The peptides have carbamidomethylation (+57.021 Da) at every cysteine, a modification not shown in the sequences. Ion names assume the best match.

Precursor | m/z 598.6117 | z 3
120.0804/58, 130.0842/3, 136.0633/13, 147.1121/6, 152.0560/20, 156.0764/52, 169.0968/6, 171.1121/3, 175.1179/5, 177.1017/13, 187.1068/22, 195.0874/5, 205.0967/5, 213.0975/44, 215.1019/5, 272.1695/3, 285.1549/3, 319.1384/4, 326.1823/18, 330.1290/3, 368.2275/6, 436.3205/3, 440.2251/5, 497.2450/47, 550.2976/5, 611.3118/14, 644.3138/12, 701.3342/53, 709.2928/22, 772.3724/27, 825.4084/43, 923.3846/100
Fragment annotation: 923.3846 -> b8, 120.0804 -> imm(F), 701.3342 -> y7, 156.0764 -> y1, 497.2450 -> y5, 213.0975 -> y2, 825.4084 -> b8-H3PO4, 772.3724 -> y8, 709.2928 -> b6, 187.1068 -> internal DV-CO, 326.1823 -> y3, 611.3118 -> b6-H3PO4, 177.1017 -> internal GF-CO, 644.3138 -> y6, 169.0968 -> b2-NH3, 368.2275 -> b4-H3PO4, 205.0967 -> internal GF, 215.1019 -> internal DV, 440.2251 -> y4, 195.0874 -> y2-H2O, 319.1384 -> internal FGN, 285.1549 -> internal GNL, 171.1121 -> internal VA, 330.1290 -> internal DVD
Possible sequences:
  KGS[Phospho]LQDVDVAGFGNLGH (very strong)
Modifications: phosphorylation on S3 | Chemical formula: C74H117N22O28P | Theoretical neutral mass: 1792.8145 Da | Matched intensity: 91% | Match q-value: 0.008 | Source protein: Pleckstrin homology-like domain family B member 2 (Phldb2, Q8K1N2) | Position in protein: 508-524 | Measured neutral mass: 1792.813 Da | Residues whose order the peaks leave open: K1-D6, V7-D8

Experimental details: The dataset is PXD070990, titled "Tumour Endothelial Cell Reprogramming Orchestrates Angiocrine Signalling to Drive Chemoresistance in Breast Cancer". The sample derives from Mus musculus. The sample: strain: MMTV-PyMT tumour-derived cancer cells; material: cultured tumour epithelial cells; time: 2 days; extract: phosphopeptides (TiO2 enrichment). Protease: trypsin. Instrument for these spectra: Q Exactive.